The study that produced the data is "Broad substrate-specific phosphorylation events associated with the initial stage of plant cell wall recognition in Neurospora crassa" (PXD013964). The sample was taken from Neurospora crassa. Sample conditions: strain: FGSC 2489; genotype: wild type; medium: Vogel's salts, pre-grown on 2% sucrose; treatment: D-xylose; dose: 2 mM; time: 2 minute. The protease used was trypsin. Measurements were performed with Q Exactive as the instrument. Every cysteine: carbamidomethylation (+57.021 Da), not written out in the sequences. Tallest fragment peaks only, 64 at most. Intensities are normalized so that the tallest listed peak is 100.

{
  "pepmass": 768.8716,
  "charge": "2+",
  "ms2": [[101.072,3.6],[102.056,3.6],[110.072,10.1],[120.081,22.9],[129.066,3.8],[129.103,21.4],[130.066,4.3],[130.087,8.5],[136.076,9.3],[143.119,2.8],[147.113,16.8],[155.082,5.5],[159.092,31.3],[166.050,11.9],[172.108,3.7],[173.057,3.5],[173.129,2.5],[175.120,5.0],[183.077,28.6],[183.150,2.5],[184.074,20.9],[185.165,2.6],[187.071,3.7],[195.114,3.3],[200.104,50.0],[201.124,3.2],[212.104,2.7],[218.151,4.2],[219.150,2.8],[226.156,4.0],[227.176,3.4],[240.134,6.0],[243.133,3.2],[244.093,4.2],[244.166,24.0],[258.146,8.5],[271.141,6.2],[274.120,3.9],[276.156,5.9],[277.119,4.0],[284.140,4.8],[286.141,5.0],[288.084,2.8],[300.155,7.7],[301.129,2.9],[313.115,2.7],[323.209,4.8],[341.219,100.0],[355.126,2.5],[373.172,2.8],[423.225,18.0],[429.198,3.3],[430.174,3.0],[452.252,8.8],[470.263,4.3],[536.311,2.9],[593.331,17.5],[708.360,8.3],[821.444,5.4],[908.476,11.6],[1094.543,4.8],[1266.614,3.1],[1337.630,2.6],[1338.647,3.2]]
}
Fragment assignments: 147.113 = y1 +K, 276.156 = y2 +E, 423.225 = y3 +F, 536.311 = y4 +I, 593.331 = y5 +G, 708.360 = y6 +D, 821.444 = y7 +L, 908.476 = y8 +S, 1094.543 = y9 +W, 1266.614 = y11 +GD, 1337.630 = y12 +A, 200.104 = b2 +AQ, 271.141 = b3 +A, 129.103 = y1-H2O, 130.087 = y1-NH3, 258.146 = y2-H2O, 183.077 = b2-NH3, 172.108 = a2, 129.066 = int. AG, 173.057 = int. GD, 173.129 = int. SL-CO, 201.124 = int. SL, 244.093 = int. AGD, 274.120 = int. WS, 277.119 = int. FE, 286.141 = int. LDG, 373.172 = int. SLDG, 430.174 = int. AGDW, 101.072 = Imm-Q, 102.056 = Imm-E, 120.081 = Imm-F, 159.092 = Imm-W
Best candidate: AQAGDWSLDGIFEK
Probability correct: 99%
Elemental formula: C69H101N17O23 | Precursor error: +2.0 ppm | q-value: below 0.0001 | Taxon: Neurospora crassa | Order not shown by the fragments: A1-Q2, G4-D5